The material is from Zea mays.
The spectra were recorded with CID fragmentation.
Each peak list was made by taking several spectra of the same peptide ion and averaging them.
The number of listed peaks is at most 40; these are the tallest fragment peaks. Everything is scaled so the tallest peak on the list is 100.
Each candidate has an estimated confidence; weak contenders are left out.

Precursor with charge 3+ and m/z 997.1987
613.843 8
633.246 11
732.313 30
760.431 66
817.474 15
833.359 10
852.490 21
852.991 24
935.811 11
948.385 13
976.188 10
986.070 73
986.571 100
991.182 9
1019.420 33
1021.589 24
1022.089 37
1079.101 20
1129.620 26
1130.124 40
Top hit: ALEGDM(ox)VTDAPGIALPPVFGAPIRPDVVR (0.90)
Theoretical neutral mass: 2988.5743 Da
Matched intensity: 96%
Order not fixed by the main ion series: A1-L2, E3-M6, P11-I13, A14-L15, P16-V18, F19-R29
Peak assignments:
613.843 8 y11 2+
633.246 11 b6
732.313 30 b7
760.431 66 y14 2+
817.474 15 ?
833.359 10 b8
852.490 21 y16 2+
852.991 24 y16 2+ iso1
935.811 11 y27 3+
948.385 13 b9
976.188 10 ?
986.070 73 y19 2+
986.571 100 y19 2+ iso1
991.182 9 prec-H2O 3+
1019.420 33 b10
1021.589 24 y20 2+
1022.089 37 y20 2+ iso1
1079.101 20 y21 2+
1129.620 26 y22 2+
1130.124 40 y22 2+ iso1